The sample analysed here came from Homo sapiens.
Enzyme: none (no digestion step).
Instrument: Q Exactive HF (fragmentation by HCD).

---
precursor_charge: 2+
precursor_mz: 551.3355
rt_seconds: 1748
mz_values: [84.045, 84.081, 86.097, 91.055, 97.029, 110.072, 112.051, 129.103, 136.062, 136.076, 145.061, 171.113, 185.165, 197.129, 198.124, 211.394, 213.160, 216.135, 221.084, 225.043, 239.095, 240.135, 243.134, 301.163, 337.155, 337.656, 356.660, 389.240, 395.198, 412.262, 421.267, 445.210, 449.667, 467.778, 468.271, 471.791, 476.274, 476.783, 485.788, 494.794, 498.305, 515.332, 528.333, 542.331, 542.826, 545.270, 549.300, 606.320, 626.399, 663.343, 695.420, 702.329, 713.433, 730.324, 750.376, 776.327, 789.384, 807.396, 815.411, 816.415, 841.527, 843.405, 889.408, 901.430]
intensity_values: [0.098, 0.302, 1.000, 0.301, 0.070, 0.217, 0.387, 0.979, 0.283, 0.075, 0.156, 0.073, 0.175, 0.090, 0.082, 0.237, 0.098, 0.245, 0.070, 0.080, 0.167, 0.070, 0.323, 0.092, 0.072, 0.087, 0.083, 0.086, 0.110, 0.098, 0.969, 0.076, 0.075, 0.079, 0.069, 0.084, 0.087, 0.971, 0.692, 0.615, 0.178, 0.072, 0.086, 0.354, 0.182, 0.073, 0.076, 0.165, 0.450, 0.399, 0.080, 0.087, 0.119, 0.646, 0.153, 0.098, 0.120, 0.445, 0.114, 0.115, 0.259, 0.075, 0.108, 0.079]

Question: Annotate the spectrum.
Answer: 84.045 imm. E-H2O, 84.081 imm. K-NH3, 86.097 imm. L/I, 185.165 internal-VL-CO, 198.124 internal-KS-H2O, 213.160 internal-VL, 216.135 internal-KS, 243.134 y2-H2O+, 389.240 y3+, 412.262 b7-H2O++, 421.267 b7++, 476.274 y4+, 476.783 b8-H2O++, 485.788 b8++, 498.305 b4+, 542.331 precursor-H2O++, 542.826 precursor-NH3++, 626.399 b5+, 695.420 b6-H2O+, 713.433 b6+, 841.527 b7+

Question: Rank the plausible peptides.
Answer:
* REVLKSKEL: highly likely, 90%
* RKVELSKEL: less likely, 5%